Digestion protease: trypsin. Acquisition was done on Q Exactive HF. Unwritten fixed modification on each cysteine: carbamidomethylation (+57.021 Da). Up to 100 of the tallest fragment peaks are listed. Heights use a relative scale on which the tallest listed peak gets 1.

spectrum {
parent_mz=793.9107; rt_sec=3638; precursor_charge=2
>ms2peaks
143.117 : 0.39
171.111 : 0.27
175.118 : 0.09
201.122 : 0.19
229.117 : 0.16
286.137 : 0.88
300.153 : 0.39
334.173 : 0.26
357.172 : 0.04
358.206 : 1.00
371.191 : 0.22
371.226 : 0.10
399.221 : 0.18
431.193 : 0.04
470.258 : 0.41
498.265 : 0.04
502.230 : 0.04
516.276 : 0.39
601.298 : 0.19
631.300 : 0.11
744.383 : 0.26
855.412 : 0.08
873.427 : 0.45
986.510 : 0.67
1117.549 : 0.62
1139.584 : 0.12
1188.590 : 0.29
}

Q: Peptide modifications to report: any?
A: No modification to report.

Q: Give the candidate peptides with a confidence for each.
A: AVDLAMIELDGTPNK (0.99)

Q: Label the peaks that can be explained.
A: 143.117 a2 | 171.111 b2 | 201.122 int DL-CO | 229.117 int DL | 286.137 b3 | 300.153 int DLA | 358.206 y3 | 371.226 a4 | 399.221 b4 | 431.193 int DLAM | 470.258 b5 | 498.265 y5-H2O | 516.276 y5 | 601.298 b6 | 631.300 y6 | 744.383 y7 | 855.412 y8-H2O | 873.427 y8 | 986.510 y9 | 1117.549 y10 | 1188.590 y11

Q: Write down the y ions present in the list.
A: y3, y5, y6, y7, y8, y9, y10 and y11.

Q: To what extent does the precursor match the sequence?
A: Error +3.0 ppm vs. calculated m/z 793.9084.